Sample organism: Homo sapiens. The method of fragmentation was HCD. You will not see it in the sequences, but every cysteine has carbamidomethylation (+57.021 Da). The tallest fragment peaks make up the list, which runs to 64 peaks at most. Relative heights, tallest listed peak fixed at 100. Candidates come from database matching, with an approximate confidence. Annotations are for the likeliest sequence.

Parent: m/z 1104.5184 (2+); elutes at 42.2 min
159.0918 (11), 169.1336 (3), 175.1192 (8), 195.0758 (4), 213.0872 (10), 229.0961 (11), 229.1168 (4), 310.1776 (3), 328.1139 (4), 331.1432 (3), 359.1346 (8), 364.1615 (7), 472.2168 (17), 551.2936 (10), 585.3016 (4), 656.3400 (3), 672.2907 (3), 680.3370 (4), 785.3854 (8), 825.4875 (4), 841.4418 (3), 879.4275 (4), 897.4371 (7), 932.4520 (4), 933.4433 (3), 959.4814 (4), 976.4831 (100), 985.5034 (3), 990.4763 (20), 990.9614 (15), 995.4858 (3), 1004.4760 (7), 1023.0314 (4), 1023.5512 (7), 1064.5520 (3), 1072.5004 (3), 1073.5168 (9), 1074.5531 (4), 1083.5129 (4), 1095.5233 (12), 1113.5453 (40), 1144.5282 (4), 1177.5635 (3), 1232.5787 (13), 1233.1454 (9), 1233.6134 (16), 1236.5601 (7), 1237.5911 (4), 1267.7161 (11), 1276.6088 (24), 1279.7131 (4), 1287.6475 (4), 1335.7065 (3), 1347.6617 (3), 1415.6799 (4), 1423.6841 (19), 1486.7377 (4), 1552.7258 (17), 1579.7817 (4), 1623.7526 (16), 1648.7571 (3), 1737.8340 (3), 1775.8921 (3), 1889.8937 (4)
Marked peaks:
mz,ion
175.1192,y1
551.2936,y4
680.3370,y5
879.4275,y7
976.4831,y8
1113.5453,y9
1276.6088,y10
1423.6841,y11
1552.7258,y12
1623.7526,y13
897.4371,y15^2+
990.4763,y16^2+
229.1168,b2
472.2168,b4
585.3016,b5
656.3400,b6
785.3854,b7
932.4520,b8
1095.5233,b9
1232.5787,b10
359.1346,int. DWG
159.0918,imm(W)
Peptide call: IDWGLAEFYHPAQEYNVR
Estimated confidence: very likely, 90%
Modifications: none
Elemental formula: C103H142N26O29
Theoretical neutral mass: 2207.0436 Da
Bonds covered: 13 of 17
Source protein: Casein kinase II subunit alpha' (CSNK2A2, P19784)
Residues: 175-192
Organism: Homo sapiens
Measured neutral mass: 2207.022 Da
Order not shown by the fragments: I1-D2, A12-Q13, Y15-V17